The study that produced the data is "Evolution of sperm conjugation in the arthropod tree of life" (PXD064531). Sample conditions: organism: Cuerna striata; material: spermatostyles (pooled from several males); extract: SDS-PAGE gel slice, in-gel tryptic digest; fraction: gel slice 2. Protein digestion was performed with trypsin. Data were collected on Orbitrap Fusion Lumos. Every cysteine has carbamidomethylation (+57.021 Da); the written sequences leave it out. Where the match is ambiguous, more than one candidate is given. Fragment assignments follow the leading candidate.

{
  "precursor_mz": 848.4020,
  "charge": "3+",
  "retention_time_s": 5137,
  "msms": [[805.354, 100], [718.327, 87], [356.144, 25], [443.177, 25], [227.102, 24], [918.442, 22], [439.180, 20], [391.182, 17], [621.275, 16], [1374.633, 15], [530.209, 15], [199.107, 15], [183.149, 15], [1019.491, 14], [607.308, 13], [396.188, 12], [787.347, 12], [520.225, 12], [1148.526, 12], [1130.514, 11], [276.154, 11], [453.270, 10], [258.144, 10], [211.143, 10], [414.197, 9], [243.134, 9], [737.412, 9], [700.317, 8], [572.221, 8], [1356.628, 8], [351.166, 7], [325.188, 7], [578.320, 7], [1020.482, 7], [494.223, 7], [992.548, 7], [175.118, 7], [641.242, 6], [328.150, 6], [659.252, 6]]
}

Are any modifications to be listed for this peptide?
No, nothing to report.

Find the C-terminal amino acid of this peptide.
The residue is lysine (K).

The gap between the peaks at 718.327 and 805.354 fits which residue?
It works out to 87.027, which fits serine (S) (residue mass 87.032).

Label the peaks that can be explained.
276.154 is y2, 391.182 is y3, 520.225 is y4, 621.275 is y5, 718.327 is y6, 805.354 is y7, 918.442 is y8, 1019.491 is y9, 1148.526 is y10, 1374.633 is y12, 414.197 is b4, 737.412 is b7, 258.144 is y2-18, 700.317 is y6-18, 787.347 is y7-18, 1130.514 is y10-18, 1356.628 is y12-18, 396.188 is b4-18, 494.223 is b5-17, 607.308 is b6-17, 183.149 is PI-28 internal, 199.107 is PT internal, 211.143 is PI internal, 227.102 is PE internal, 243.134 is LE internal, 325.188 is LNP internal, 328.150 is PTE internal, 356.144 is PEE internal, 443.177 is SPEE internal, 453.270 is PILE internal, 572.221 is PTEDE internal

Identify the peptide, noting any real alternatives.
1. EGLNPILEESSPEETLSPTEDEK | 0.99